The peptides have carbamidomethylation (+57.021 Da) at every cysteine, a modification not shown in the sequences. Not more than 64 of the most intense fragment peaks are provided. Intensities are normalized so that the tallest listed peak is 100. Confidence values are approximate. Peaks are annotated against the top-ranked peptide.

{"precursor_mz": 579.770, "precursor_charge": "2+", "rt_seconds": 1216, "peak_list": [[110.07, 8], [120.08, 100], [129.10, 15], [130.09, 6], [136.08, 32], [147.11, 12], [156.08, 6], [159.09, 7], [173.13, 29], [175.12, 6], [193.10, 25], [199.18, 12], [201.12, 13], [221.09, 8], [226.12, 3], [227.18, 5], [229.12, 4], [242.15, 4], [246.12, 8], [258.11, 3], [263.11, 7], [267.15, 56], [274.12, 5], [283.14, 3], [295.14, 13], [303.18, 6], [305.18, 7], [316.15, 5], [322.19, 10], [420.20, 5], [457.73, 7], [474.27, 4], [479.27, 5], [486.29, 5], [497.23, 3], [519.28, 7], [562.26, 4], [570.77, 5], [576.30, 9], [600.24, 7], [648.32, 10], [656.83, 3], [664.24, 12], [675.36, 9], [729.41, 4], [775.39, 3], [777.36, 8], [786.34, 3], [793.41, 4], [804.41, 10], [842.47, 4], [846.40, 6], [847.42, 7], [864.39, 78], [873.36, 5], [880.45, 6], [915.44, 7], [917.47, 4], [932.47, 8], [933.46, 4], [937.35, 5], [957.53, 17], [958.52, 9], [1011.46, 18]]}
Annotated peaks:
m/z 147.11: y1+
m/z 305.18: y3+
m/z 420.20: y4+
m/z 519.28: y5+
m/z 648.32: y6+
m/z 777.36: y7+
m/z 864.39: y8+
m/z 1011.46: y9+
m/z 295.14: b2+
m/z 129.10: y1-H2O+
m/z 130.09: y1-NH3+
m/z 201.12: y2-NH3+
m/z 316.15: y6-NH3++
m/z 497.23: y9-H2O++
m/z 267.15: a2+
m/z 570.77: precursor-H2O++
m/z 229.12: int(EV)
m/z 120.08: imm(F)
Rank 1: FFSEEVDSAK
Probability correct: 99%
Modifications: none | Elemental formula: C52H75N11O19 | Matched intensity: 51% | Bonds covered: 8 of 9 | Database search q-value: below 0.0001 | Neutral mass: 1157.525 Da

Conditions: This sample is of Scophthalmus maximus origin. Recorded for this sample: material: liver lipid droplets; time: 48 hours post-injection; treatment: PBS injection (control). The digest was prepared with trypsin. Spectra were acquired by HCD fragmentation; the instrument was Q Exactive HF.